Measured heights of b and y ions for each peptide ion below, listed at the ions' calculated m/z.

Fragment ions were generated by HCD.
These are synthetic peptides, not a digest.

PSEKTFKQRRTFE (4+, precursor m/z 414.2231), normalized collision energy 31
185.092: 3.0 (b2), 272.142: 1.0 (b5++),
314.135: 3.0 (b3), 371.205: 5.0 (y8+++),
404.888: 5.0 (y9+++), 409.724: 13.0 (b7++),
418.722: 6.0 (y6++), 447.586: 13.0 (y10+++),
482.770: 22.0 (y7++), 490.600: 7.0 (y11+++),
519.611: 100.0 (y12+++), 556.304: 35.0 (y8++),
606.828: 52.0 (y9++), 670.875: 34.0 (y10++),
735.397: 3.0 (y11++)

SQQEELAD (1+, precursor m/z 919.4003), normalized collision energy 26
216.098: 36.0 (b2), 344.156: 44.0 (b3),
473.199: 68.0 (b4), 602.242: 100.0 (b5),
704.310: 21.0 (y6), 715.326: 80.0 (b6),
786.363: 51.0 (b7)

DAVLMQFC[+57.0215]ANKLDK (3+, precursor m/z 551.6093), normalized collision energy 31
147.113: 28.0 (y1), 187.071: 77.0 (b2),
262.140: 22.0 (y2), 286.140: 44.0 (b3),
375.224: 12.0 (y3), 399.224: 10.0 (b4),
498.253: 12.0 (y8++), 503.319: 4.0 (y4),
562.282: 27.0 (y9++), 617.362: 10.0 (y5),
627.802: 100.0 (y10++), 684.344: 92.0 (y11++),
688.399: 25.0 (y6), 733.878: 23.0 (y12++),
848.429: 42.0 (y7), 995.498: 73.0 (y8),
1123.556: 22.0 (y9), 1254.597: 9.0 (y10)

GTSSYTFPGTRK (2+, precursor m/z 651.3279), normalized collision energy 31
147.113: 1.0 (y1), 159.076: 10.0 (b2),
303.214: 2.0 (y2), 333.140: 3.0 (b4),
353.206: 2.0 (y6++), 403.730: 2.0 (y7++),
461.283: 6.0 (y4), 485.261: 6.0 (y8++),
496.204: 2.0 (b5), 528.777: 8.0 (y9++),
558.336: 100.0 (y5), 572.293: 17.0 (y10++),
597.251: 2.0 (b6), 622.817: 3.0 (y11++),
705.404: 42.0 (y6), 744.320: 1.0 (b7),
806.452: 68.0 (y7), 969.515: 25.0 (y8),
1056.547: 14.0 (y9), 1143.579: 12.0 (y10)

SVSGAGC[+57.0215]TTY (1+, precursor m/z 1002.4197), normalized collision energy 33
182.081: 30.6 (y1), 187.108: 83.7 (b2),
274.140: 30.6 (b3), 283.129: 100.0 (y2),
331.161: 44.9 (b4), 402.198: 83.7 (b5),
459.220: 51.0 (b6), 544.207: 44.9 (y4),
601.229: 57.1 (y5), 619.250: 26.5 (b7),
672.266: 8.2 (y6), 720.298: 6.1 (b8),
729.287: 18.4 (y7), 816.319: 26.5 (y8),
821.346: 4.1 (b9)

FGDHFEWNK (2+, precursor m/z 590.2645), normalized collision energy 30
147.113: 86.0 (y1), 205.097: 15.0 (b2),
261.156: 70.0 (y2), 320.124: 13.0 (b3),
430.706: 75.0 (y6++), 447.235: 39.0 (y3),
457.183: 55.0 (b4), 460.190: 9.0 (b7++),
488.220: 32.0 (y7++), 516.730: 83.0 (y8++),
576.278: 54.0 (y4), 604.251: 61.0 (b5),
723.346: 70.0 (y5), 733.294: 100.0 (b6),
860.405: 25.0 (y6), 919.373: 64.0 (b7),
975.432: 12.0 (y7), 1032.453: 22.0 (y8),
1033.416: 48.0 (b8)

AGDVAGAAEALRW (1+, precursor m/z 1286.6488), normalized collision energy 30
361.198: 5.0 (y2), 414.198: 3.0 (b5),
471.220: 4.0 (b6), 474.282: 4.0 (y3),
542.257: 12.0 (b7), 545.319: 26.0 (y4),
613.294: 9.0 (b8), 742.337: 7.0 (b9),
745.399: 2.0 (y6), 813.374: 7.0 (b10),
816.436: 3.0 (y7), 873.458: 4.0 (y8),
926.458: 2.0 (b11), 944.495: 3.0 (y9),
1043.563: 100.0 (y10), 1082.559: 18.0 (b12),
1158.590: 5.0 (y11)

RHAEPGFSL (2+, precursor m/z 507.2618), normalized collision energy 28
132.102: 21.0 (y1), 219.134: 75.0 (y2),
247.627: 2.0 (b4++), 294.167: 6.0 (b2),
296.154: 7.0 (b5++), 324.664: 20.0 (b6++),
365.204: 12.0 (b3), 366.202: 5.0 (y3),
398.198: 20.0 (b7++), 441.714: 28.0 (b8++),
494.247: 100.0 (b4), 520.277: 40.0 (y5),
591.300: 3.0 (b5), 648.321: 72.0 (b6),
649.319: 18.0 (y6), 795.390: 92.0 (b7),
882.422: 22.0 (b8)

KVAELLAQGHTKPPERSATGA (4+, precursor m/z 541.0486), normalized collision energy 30
147.076: 33.3 (y2), 228.171: 16.7 (b2),
417.886: 16.7 (y12+++), 427.261: 8.3 (b8++),
428.250: 16.7 (b4), 443.225: 58.4 (y9++),
479.580: 8.3 (y14+++), 503.259: 25.0 (y15+++),
524.301: 16.7 (b10++), 578.648: 25.0 (y17+++),
621.662: 8.3 (y18+++), 626.326: 16.7 (y12++),
638.690: 8.3 (b18+++), 638.872: 16.7 (b12++),
645.341: 66.7 (y19+++), 654.419: 33.3 (b6),
654.836: 66.7 (y13++), 672.373: 33.3 (b19+++),
678.364: 33.3 (y20+++), 691.380: 33.3 (b20+++),
718.866: 41.7 (y14++), 725.456: 16.7 (b7),
754.384: 100.0 (y15++), 788.390: 25.0 (y8),
810.926: 50.0 (y16++), 867.468: 33.3 (y17++),
885.442: 50.0 (y9), 931.990: 16.7 (y18++),
967.508: 8.3 (y19++)